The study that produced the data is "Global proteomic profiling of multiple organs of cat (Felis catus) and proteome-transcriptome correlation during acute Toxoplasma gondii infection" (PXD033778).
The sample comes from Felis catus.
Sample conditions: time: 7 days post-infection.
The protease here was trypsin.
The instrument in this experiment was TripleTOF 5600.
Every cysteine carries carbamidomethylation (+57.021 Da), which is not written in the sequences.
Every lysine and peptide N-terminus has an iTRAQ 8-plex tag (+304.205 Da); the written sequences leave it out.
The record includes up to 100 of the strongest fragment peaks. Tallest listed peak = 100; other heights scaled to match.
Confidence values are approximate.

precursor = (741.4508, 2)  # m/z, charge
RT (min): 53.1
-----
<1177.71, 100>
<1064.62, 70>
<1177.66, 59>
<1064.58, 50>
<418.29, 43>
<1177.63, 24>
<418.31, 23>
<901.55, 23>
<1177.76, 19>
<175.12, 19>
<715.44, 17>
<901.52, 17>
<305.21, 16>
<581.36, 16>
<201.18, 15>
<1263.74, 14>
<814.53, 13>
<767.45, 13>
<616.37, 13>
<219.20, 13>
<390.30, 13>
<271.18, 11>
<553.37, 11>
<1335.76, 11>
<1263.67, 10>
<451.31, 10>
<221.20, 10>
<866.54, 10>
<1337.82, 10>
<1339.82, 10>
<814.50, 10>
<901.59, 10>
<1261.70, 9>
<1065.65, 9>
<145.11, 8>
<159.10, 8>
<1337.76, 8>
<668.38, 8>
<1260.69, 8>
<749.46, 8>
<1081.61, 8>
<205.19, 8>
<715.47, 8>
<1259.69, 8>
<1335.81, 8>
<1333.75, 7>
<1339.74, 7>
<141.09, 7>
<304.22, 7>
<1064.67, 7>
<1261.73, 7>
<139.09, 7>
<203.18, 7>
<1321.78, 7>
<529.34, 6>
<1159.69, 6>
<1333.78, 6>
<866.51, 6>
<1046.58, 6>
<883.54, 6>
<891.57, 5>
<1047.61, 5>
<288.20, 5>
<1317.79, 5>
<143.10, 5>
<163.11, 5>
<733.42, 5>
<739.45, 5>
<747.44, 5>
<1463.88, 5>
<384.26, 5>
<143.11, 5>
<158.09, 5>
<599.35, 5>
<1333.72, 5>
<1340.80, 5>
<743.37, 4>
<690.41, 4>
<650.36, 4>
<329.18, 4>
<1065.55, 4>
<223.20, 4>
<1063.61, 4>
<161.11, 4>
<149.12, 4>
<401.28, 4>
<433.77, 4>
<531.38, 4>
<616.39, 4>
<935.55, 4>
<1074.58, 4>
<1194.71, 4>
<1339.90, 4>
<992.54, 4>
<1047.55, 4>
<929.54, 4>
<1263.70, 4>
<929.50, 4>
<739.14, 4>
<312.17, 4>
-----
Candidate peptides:
- LYSVVSQLIR (prob. 99%)
Mods: only the fixed ones
Chemical formula: C61[13C]7H116N17[15N]O18
Precursor error: -3.4 ppm
Cleavages seen: 9 of 9
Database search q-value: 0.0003
Order not fixed by the main ion series: none
Annotation: 158.09 (y1-NH3), 175.12 (y1), 271.18 (y2-NH3), 288.20 (y2), 329.18 (internal-SQL), 384.26 (y3-NH3), 390.30 (a1), 401.28 (y3), 418.29 (b1), 529.34 (y4), 553.37 (a2), 581.36 (b2), 599.35 (y5-NH3), 616.37 (y5), 668.38 (b3), 715.44 (y6), 749.46 (b4-H2O), 767.45 (b4), 814.53 (y7), 866.54 (b5), 883.54 (y8-H2O), 901.55 (y8), 935.55 (b6-H2O), 1046.58 (y9-H2O), 1063.61 (b7-H2O), 1064.58 (b7-NH3), 1064.62 (y9), 1081.61 (b7), 1177.66 (b8-NH3), 1194.71 (b8)